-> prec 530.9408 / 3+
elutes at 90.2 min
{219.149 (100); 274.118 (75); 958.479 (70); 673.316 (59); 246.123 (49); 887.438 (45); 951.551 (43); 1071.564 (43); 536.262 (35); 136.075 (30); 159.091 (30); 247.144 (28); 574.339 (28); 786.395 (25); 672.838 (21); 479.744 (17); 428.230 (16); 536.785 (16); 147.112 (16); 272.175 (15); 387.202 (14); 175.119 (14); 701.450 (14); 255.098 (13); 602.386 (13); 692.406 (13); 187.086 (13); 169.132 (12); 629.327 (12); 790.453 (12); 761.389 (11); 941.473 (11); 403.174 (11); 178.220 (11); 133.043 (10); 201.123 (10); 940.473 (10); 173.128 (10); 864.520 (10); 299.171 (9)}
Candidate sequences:
- VFSWLATLHGSNMK 0.99
Calculated mass: 1589.8024 Da | Share of listed intensity explained: 63% | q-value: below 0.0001 | Species: Homo sapiens
Labelled peaks: 147.112 is y1, 159.091 is imm(W), 219.149 is a2, 246.123 is internal-SW-CO, 247.144 is b2, 274.118 is internal-SW, 387.202 is internal-SWL, 479.744 is y9++, 629.327 is y11++, 672.838 is y12++, 673.316 is y6, 786.395 is y7, 887.438 is y8, 940.473 is y9-H2O, 941.473 is y9-H2O M+1, 958.479 is y9, 1071.564 is y10
Apparently also in the isolation window: QGIFPVSYVEVVKK, 3+, precursor 531.64. Ions: 299.171 is b3, 602.386 is y5, 864.520 is y7, 951.551 is y8

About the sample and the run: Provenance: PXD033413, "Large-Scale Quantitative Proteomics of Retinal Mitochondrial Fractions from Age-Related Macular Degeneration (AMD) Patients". This sample is of Homo sapiens origin. Experimental condition: material: retinal pigment epithelium, organelle-enriched fraction; clinical group: early AMD (Minnesota Grading System stage 2). The proteins underwent trypsin digestion. Instrument of acquisition: Orbitrap Fusion Lumos.